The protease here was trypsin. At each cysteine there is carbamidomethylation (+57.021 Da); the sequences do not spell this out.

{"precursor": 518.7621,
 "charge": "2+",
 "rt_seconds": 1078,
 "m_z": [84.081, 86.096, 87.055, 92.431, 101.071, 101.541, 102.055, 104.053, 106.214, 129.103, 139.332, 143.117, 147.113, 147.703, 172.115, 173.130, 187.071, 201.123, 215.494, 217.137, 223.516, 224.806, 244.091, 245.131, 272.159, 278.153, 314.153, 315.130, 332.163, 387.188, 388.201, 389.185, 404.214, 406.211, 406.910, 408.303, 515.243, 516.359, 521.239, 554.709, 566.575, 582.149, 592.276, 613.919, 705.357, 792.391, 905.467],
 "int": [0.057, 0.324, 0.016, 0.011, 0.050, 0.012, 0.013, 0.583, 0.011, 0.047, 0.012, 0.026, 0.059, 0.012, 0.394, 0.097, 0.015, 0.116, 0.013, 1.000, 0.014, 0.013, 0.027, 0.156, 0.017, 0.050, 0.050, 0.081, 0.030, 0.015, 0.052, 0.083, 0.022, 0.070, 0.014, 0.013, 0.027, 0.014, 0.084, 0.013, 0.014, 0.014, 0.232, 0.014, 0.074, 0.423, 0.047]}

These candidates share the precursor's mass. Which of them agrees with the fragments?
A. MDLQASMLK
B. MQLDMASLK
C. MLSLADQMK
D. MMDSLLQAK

The peptide is MLSLADQMK (C).

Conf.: 0.99
Fragment matches: 84.081 immonium K-NH3; 86.096 immonium L/I; 101.071 immonium Q; 104.053 immonium M; 129.103 y1-H2O; 147.113 y1; 173.130 internal-LS-CO; 187.071 internal-AD; 201.123 internal-LS; 217.137 a2; 244.091 internal-DQ; 245.131 b2; 272.159 internal-SLA; 278.153 y2; 314.153 b3-H2O; 315.130 internal-ADQ; 332.163 b3; 387.188 internal-SLAD; 388.201 y3-H2O; 389.185 y3-NH3; 406.211 y3; 521.239 y4; 592.276 y5; 705.357 y6; 792.391 y7; 905.467 y8